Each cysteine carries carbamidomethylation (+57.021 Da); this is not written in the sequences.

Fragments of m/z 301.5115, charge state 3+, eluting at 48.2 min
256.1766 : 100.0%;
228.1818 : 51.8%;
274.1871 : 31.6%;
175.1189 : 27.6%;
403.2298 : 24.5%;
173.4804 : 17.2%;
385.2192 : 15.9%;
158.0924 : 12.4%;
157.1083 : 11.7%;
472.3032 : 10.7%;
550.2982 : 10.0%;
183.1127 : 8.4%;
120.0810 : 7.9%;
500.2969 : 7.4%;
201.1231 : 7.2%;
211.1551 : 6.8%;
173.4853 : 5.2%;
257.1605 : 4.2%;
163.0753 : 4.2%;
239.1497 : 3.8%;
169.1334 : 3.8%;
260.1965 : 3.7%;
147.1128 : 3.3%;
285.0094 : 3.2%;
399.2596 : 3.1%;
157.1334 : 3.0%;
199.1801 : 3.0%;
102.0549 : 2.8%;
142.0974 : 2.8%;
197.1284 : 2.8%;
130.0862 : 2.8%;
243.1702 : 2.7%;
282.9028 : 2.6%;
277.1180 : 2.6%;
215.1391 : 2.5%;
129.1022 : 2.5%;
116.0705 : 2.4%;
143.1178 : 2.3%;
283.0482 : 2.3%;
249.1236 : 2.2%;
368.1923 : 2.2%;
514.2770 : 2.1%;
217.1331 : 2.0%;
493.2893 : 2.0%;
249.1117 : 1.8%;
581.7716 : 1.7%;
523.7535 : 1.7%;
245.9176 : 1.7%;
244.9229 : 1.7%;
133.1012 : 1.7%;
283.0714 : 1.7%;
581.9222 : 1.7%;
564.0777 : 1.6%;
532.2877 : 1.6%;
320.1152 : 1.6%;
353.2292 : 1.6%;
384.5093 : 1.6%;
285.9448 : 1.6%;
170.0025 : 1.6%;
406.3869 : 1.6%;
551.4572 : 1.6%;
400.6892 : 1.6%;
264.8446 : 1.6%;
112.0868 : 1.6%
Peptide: RVPFEVR
Match confidence: 0.95
Mods: none; Chemical formula: C41H67N13O10; Intensity explained: 73%; Bonds covered: 5 of 6; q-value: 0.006; Protein match: peptidylprolyl isomerase (CHLRE_03g189800v5, A8IRU6); Residues whose order the peaks leave open: R1-V2
Peak identities:
256.1766 : 100.0% "b2";
228.1818 : 51.8% "a2";
274.1871 : 31.6% "y2";
175.1189 : 27.6% "y1";
403.2298 : 24.5% "y3";
173.4804 : 17.2% "?";
385.2192 : 15.9% "y3-H2O";
158.0924 : 12.4% "y1-NH3";
157.1083 : 11.7% "y1-H2O";
472.3032 : 10.7% "a4";
550.2982 : 10.0% "y4";
183.1127 : 8.4% "?";
120.0810 : 7.9% "b2-NH3^2";
500.2969 : 7.4% "b4";
201.1231 : 7.2% "?";
211.1551 : 6.8% "?";
173.4853 : 5.2% "?";
257.1605 : 4.2% "y2-NH3";
163.0753 : 4.2% "?";
239.1497 : 3.8% "b2-NH3";
169.1334 : 3.8% "int VP-CO";
260.1965 : 3.7% "?";
147.1128 : 3.3% "?";
285.0094 : 3.2% "?";
399.2596 : 3.1% "?";
157.1334 : 3.0% "?";
199.1801 : 3.0% "?";
102.0549 : 2.8% "imm(E)";
142.0974 : 2.8% "?";
197.1284 : 2.8% "int VP";
130.0862 : 2.8% "?";
243.1702 : 2.7% "?";
282.9028 : 2.6% "?";
277.1180 : 2.6% "int FE";
215.1391 : 2.5% "?";
129.1022 : 2.5% "?";
116.0705 : 2.4% "?";
143.1178 : 2.3% "?";
283.0482 : 2.3% "?";
249.1236 : 2.2% "int FE-CO";
368.1923 : 2.2% "?";
514.2770 : 2.1% "?";
217.1331 : 2.0% "?";
493.2893 : 2.0% "?";
249.1117 : 1.8% "?";
581.7716 : 1.7% "?";
523.7535 : 1.7% "?";
245.9176 : 1.7% "?";
244.9229 : 1.7% "?";
133.1012 : 1.7% "?";
283.0714 : 1.7% "?";
581.9222 : 1.7% "?";
564.0777 : 1.6% "?";
532.2877 : 1.6% "y4-H2O";
320.1152 : 1.6% "?";
353.2292 : 1.6% "b3";
384.5093 : 1.6% "?";
285.9448 : 1.6% "?";
170.0025 : 1.6% "?";
406.3869 : 1.6% "?";
551.4572 : 1.6% "?";
400.6892 : 1.6% "?";
264.8446 : 1.6% "?";
112.0868 : 1.6% "imm(R-NH3)"

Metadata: Material from Chlamydomonas reinhardtii was analysed. Sample details: material: soluble secretome of mating gametes; extract: SDS-PAGE gel slice, tryptic digest. Proteins were subjected to digestion with trypsin. The spectra come from Orbitrap Fusion, and fragmentation was by HCD.